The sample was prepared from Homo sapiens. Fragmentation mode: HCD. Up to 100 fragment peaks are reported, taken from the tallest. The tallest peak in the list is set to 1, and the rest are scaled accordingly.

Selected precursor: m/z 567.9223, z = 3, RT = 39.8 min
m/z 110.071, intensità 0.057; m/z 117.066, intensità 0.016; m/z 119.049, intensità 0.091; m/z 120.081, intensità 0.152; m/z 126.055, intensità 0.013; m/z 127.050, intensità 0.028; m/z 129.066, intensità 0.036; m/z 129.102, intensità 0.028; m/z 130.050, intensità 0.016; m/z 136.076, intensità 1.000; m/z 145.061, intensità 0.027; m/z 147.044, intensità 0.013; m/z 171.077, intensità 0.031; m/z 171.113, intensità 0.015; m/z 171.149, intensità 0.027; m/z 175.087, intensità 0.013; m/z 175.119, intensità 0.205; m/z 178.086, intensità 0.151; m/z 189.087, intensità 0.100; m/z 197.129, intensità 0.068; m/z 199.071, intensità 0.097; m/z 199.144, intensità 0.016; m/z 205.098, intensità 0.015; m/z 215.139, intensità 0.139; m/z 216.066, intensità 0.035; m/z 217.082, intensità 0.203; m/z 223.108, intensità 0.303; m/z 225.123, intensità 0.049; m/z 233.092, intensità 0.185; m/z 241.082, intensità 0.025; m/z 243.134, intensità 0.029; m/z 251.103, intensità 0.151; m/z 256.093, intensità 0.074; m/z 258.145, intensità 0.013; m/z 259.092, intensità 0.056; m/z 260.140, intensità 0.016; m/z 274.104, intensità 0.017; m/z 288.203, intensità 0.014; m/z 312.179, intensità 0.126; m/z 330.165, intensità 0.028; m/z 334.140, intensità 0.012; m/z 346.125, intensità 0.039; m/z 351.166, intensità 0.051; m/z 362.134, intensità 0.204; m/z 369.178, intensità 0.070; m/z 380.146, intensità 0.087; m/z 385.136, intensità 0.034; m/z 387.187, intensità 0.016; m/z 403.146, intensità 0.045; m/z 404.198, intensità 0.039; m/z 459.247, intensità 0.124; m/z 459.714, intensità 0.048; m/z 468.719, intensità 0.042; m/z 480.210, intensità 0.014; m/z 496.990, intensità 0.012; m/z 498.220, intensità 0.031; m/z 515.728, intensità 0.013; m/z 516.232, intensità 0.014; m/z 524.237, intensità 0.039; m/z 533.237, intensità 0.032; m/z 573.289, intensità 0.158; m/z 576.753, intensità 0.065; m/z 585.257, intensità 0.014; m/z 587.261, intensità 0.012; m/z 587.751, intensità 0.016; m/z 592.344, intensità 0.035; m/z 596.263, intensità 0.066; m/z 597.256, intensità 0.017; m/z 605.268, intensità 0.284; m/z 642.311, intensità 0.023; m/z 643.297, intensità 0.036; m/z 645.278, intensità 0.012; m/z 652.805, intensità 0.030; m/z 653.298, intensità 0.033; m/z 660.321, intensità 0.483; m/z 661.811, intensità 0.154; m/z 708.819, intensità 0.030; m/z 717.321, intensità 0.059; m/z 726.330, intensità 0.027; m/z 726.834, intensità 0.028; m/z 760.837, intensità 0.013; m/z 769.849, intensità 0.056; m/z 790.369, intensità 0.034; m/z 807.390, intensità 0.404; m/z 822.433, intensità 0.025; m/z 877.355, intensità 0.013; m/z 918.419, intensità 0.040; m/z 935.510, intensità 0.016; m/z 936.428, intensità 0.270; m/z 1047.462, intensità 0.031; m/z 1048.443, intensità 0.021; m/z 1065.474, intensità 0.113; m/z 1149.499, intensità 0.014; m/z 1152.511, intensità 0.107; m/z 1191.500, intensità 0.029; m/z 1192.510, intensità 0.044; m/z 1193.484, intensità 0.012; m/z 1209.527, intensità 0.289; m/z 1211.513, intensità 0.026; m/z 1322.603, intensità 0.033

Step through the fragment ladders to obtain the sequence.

The precursor sits at m/z 567.9223 with charge 3+, so the neutral mass is 1700.745 Da.

The y series goes from the C-terminus, and its starting value is water plus a proton (19.018):
y1 175.119: +156.101 = R
y2 312.179: +137.060 = H
y3 459.247: +147.068 = F
y4 573.289: +114.042 = N
y5 660.321: +87.032 = S
y6 807.390: +147.069 = F
y7 936.428: +129.038 = E
y8 1065.474: +129.046 = E
y9 1152.511: +87.037 = S
y10 1209.527: +57.016 = G
y11 1322.603: +113.076 = L/I
Final y -> MH+: 379.15 = a stretch that the mass alone does not identify

b series, N-terminal residue first, counted from a proton (1.007):
b2 251.103: +250.096 = maybe S + Y; order not shown
b3 380.146: +129.043 = E

From these steps alone: [250.096 Da]ELGSEEFSNFHR. Each L may be isoleucine.

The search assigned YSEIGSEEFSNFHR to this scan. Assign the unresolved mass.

- YS: calculated 250.095, observed 250.096
The whole peptide comes to 1700.743 Da, against 1700.745 measured.

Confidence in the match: high
Fragment matches: y1 = 175.119, y2 = 312.179, y3 = 459.247, y4 = 573.289, y5 = 660.321, y6 = 807.390, y6^2+ = 404.198, y7 = 936.428, y7^2+ = 468.719, y8 = 1065.474, y8^2+ = 533.237, y9 = 1152.511, y9^2+ = 576.753, y10 = 1209.527, y10^2+ = 605.268, y11 = 1322.603, y11^2+ = 661.811, y12^2+ = 726.330, y13^2+ = 769.849, b2 = 251.103, b3 = 380.146, y5-H2O = 642.311, y5-NH3 = 643.297, y6-NH3 = 790.369, y7-H2O = 918.419, y7-H2O^2+ = 459.714, y8-H2O = 1047.462, y8-NH3 = 1048.443, y8-H2O^2+ = 524.237, y10-NH3 = 1192.510, y10-H2O^2+ = 596.263, y11-H2O^2+ = 652.805, y11-NH3^2+ = 653.298, y12-H2O^2+ = 717.321, y13-H2O^2+ = 760.837, b2-H2O = 233.092, b3-H2O = 362.134, b8-H2O = 877.355, a2 = 223.108, GS-CO internal = 117.066, GS-H2O internal = 127.050, GS internal = 145.061, IG internal = 171.113, SE-CO internal = 189.087, SE-H2O internal = 199.071, EI-CO internal = 215.139, SE internal = 217.082, EI-H2O internal = 225.123, EE-H2O internal = 241.082, EI internal = 243.134, GSE-H2O internal = 256.093, IGS internal = 258.145, EE internal = 259.092, GSE internal = 274.104, SEI internal = 330.165, SEE internal = 346.125, SEIG internal = 387.187, GSEE internal = 403.146, imm H = 110.071, imm F = 120.081, imm Y = 136.076, y12^2+ iso1 = 726.834